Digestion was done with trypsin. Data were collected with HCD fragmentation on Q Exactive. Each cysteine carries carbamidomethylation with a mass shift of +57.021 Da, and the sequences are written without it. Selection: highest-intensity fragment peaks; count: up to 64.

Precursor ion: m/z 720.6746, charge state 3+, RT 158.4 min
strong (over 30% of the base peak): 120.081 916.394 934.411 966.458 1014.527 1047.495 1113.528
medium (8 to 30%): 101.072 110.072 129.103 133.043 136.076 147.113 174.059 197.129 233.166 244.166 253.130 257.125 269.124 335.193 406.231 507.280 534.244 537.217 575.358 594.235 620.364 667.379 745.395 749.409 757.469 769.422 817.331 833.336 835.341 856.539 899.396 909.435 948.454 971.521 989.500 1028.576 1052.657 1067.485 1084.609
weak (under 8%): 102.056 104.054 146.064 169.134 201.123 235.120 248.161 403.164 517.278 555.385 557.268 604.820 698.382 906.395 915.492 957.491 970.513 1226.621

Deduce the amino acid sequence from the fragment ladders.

Precursor record: m/z 720.6746 | charge 3+ | neutral mass 2159.002 Da.

y fragments, read from the C-terminus, starting with one water and one proton (19.018):
y1 147.113: +128.095 = K
y2 248.161: +101.048 = T
y3 335.193: +87.032 = S
y4 406.231: +71.038 = A
y5 507.280: +101.049 = T
y6 620.364: +113.084 = L/I
y7 749.409: +129.045 = E
y8 909.435: +160.026 = C(+57.02)
y9 966.458: +57.023 = G
y10 1113.528: +147.070 = F
y11 1226.621: +113.093 = L/I
What remains between the final y ion and the whole peptide (MH+)? 933.39 = a stretch that the mass alone does not identify

b fragments, read from the N-terminus, starting with one proton (1.007):
b1 174.059: +173.052 = M with the terminal +42.01
b ion 537.217: +363.158 = a stretch that the mass alone does not identify
b ion 594.235: +57.018 = G
b ion 835.341: +241.106 = a stretch that the mass alone does not identify
b ion 934.411: +99.070 = V
b ion 1047.495: +113.084 = L/I

The steps fix (+42.01)-M<363.158>G<241.106>VLFGCELTASTK, where a mass stands for residues that they leave open. Each L may be isoleucine.

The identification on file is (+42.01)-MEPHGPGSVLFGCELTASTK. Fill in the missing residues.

- EPH: calculated 363.154, observed 363.158
- PGS: calculated 241.106, observed 241.106
Peptide mass: 2159.003 Da (calculated).

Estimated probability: 99%
Labelled peaks: immonium E 102.056 | immonium M 104.054 | immonium H 110.072 | immonium F 120.081 | y1-H2O 129.103 | immonium C(cam) 133.043 | a1 146.064 | y1 147.113 | b1 174.059 | internal PH 235.120 | y2 248.161 | y3 335.193 | internal CEL 403.164 | y4 406.231 | y5 507.280 | b4 537.217 | y10++ 557.268 | b5 594.235 | y6 620.364 | y7 749.409 | b8-H2O 817.331 | b8 835.341 | y8 909.435 | b9-H2O 916.394 | b9 934.411 | y9-H2O 948.454 | y9 966.458 | b10 1047.495 | y10 1113.528 | y11 1226.621